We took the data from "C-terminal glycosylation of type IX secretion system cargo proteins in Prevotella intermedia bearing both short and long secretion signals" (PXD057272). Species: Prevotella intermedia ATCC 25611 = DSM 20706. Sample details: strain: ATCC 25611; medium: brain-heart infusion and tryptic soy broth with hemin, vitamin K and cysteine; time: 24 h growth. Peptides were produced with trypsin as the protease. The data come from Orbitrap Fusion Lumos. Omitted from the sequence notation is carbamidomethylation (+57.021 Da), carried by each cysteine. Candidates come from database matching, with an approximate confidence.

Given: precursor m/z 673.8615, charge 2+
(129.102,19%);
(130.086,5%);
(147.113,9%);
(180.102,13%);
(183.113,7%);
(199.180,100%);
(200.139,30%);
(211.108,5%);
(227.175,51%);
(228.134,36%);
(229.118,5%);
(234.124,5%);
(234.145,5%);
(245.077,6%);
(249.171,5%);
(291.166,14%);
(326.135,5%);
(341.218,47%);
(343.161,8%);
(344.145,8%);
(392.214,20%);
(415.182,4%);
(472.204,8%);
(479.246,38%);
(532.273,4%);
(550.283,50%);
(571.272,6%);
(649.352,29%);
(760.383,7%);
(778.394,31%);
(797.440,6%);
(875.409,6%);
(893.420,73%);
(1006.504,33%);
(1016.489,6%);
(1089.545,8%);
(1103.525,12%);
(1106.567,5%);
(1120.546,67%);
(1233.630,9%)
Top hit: ILNLDEVASTGSK
Posterior probability: 99%
Competing matches: none
Modified residues: none
Chemical formula: C57H99N15O22
Intensity explained: 92%
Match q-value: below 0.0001
Observed mass: 1345.708 Da
Fragment matches:
129.102 → y(1)-H2O
130.086 → y(1)-NH3
147.113 → y(1)
199.180 → a(2)
200.139 → internal-LN-CO
227.175 → b(2)
228.134 → internal-LN
229.118 → internal-LD
234.145 → y(2)
245.077 → internal-DE
291.166 → y(3)
326.135 → internal-DEV-H2O
341.218 → b(3)
343.161 → internal-NLD
344.145 → internal-DEV
392.214 → y(4)
415.182 → internal-DEVA
472.204 → internal-NLDE
479.246 → y(5)
532.273 → y(6)-H2O
550.283 → y(6)
649.352 → y(7)
760.383 → y(8)-H2O
778.394 → y(8)
797.440 → b(7)
875.409 → y(9)-H2O
893.420 → y(9)
1006.504 → y(10)
1103.525 → y(11)-NH3
1120.546 → y(11)
1233.630 → y(12)